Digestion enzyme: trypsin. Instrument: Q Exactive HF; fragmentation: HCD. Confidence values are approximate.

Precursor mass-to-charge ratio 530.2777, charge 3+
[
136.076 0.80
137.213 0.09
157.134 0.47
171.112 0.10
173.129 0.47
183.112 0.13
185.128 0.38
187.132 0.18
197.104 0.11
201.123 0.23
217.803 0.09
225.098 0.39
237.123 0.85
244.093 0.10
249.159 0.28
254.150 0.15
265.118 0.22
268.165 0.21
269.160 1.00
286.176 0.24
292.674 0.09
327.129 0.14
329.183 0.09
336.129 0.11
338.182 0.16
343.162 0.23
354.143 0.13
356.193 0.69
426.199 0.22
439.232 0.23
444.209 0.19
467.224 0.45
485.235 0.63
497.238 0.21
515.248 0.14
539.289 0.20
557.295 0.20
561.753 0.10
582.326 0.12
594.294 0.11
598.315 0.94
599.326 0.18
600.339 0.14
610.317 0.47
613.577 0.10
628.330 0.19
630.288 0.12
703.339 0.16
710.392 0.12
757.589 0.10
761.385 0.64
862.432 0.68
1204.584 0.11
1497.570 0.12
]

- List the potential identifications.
  IATVGDAVTYIESHL (confident, 99%)

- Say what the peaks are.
  y2 at 269.160 | y5 at 598.315 | int. TY-CO at 237.123 | imm Y at 136.076 | y3 at 356.193 | y7 at 862.432 | y6 at 761.385 | y4 at 485.235 | b7-H2O at 610.317 | int. TV-CO at 173.129 | a2 at 157.134 | y4-H2O at 467.224 | int. SH at 225.098 | b2 at 185.128 | b3 at 286.176 | int. TV at 201.123 | int. VGDA at 343.162 | int. TY at 265.118 | b3-H2O at 268.165 | b6 at 557.295 | b6-H2O at 539.289 | b7 at 628.330 | y3-H2O at 338.182 | a7 at 600.339 | int. ESH at 354.143 | int. TV-H2O at 183.112 | int. ESH-H2O at 336.129 | int. SH-CO at 197.104 | y11 at 1204.584 | int. GDA at 244.093 | int. AV at 171.112 | int. ATVG at 329.183

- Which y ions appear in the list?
  y2, y3, y4, y5, y6, y7 and y11.

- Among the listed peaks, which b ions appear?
  b2, b3, b6 and b7.

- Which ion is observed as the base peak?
  That's y2 at m/z 269.160, in other words the last 2 residues (HL), charge 1+.